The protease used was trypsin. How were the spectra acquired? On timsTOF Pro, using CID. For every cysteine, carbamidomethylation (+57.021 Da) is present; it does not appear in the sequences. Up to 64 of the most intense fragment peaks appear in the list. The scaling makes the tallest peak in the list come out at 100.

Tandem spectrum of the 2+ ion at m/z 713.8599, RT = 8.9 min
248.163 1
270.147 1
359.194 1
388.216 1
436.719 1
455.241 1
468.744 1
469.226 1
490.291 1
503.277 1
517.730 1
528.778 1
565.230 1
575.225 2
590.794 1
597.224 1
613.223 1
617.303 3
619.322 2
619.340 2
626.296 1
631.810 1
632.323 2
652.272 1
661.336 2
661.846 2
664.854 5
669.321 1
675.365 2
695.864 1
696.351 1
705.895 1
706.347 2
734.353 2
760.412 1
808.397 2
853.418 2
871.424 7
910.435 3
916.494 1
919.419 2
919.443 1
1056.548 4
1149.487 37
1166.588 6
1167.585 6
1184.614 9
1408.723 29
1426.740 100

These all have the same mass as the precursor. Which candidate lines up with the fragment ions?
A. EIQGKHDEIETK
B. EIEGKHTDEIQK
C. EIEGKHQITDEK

The answer is A, EIQGKHDEIETK.

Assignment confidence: very strong, 99%
Marked peaks: {"y2": 248.163, "y3-H2O": 359.194, "b8²⁺": 469.226, "y4": 490.291, "y9²⁺": 528.778, "y5": 619.322, "b11-H2O²⁺": 631.810, "b6-H2O": 675.365, "y6": 734.353, "b7": 808.397, "y7-H2O": 853.418, "y7": 871.424, "b8-H2O": 919.419, "y9": 1056.548, "y10-H2O": 1166.588, "y10-NH3": 1167.585, "y10": 1184.614}